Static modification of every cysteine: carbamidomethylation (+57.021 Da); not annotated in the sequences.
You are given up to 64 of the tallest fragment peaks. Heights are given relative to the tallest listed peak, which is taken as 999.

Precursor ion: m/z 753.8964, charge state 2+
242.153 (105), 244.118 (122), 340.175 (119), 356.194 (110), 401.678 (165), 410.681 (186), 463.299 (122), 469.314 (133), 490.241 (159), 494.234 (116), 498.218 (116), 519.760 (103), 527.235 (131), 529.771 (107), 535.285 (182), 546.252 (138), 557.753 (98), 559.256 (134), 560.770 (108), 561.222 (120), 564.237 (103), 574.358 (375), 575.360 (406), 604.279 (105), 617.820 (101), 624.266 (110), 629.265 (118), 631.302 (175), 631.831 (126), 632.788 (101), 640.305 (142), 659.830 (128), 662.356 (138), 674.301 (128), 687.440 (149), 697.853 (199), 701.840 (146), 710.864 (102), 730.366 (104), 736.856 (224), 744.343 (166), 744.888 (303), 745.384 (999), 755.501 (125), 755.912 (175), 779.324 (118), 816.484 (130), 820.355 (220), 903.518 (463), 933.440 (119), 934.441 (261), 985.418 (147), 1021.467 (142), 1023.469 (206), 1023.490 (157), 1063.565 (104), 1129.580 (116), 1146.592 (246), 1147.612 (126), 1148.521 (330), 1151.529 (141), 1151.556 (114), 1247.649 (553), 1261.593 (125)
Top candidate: KMTENSEISQLVK [99%]
Calculated monoisotopic mass: 1505.7759 Da
Precursor error: +1.5 ppm
Intensity explained: 45%
Bond coverage: 9 of 12
Observed mass: 1505.778 Da
Order not shown by the fragments: K1-M2, S9-Q10, V12-K13
Fragment matches:
242.15 QL internal
401.68 b7-H2O++
410.68 b7++
469.31 y4-H2O
490.24 b4
574.36 y5
604.28 b5
631.30 b11++
687.44 y6
744.89 parent-H2O++
745.38 parent-NH3++
816.48 y7
820.36 b7
903.52 y8
933.44 b8
1129.58 y10-NH3
1146.59 y10
1148.52 b10
1247.65 y11
1261.59 b11

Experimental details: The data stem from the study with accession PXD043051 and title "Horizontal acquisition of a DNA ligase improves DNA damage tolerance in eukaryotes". Taxonomy: Adineta vaga. The sample: material: whole animal soluble protein extract. The proteins had been digested by trypsin. MS instrument: timsTOF Pro.